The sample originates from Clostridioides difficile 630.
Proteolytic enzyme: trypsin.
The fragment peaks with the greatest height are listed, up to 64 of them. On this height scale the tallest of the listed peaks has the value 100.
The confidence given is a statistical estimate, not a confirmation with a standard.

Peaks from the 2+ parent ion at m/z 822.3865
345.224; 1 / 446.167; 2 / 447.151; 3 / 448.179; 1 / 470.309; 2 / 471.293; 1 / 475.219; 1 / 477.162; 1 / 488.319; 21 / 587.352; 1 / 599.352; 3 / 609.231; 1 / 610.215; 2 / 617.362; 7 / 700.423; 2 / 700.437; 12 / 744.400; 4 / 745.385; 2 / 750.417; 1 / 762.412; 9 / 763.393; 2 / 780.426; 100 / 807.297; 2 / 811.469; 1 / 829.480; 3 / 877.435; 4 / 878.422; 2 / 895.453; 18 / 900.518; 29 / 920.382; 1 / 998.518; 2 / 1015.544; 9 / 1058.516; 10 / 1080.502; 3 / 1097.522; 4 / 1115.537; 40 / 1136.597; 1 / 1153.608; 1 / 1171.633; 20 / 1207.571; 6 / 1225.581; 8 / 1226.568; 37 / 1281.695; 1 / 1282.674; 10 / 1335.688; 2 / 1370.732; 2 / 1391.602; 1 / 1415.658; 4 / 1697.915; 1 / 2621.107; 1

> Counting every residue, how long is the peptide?
It has 14 residues.

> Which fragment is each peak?
488.319	y4
617.362	y5 +E
780.426	y6 +Y
895.453	y7 +D
1058.516	y8 +Y
1115.537	y9 +G
470.309	y4-H2O
471.293	y4-NH3
599.352	y5-H2O
762.412	y6-H2O
763.393	y6-NH3
877.435	y7-H2O
878.422	y7-NH3
1097.522	y9-H2O
1225.581	y10-H2O
1226.568	y10-NH3

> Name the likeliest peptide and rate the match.
DLGDQGYDYESILR (99%)

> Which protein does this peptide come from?
Spore cortex-lytic enzyme pre-pro-form (sleC, Q188Z5), residues 300 to 313.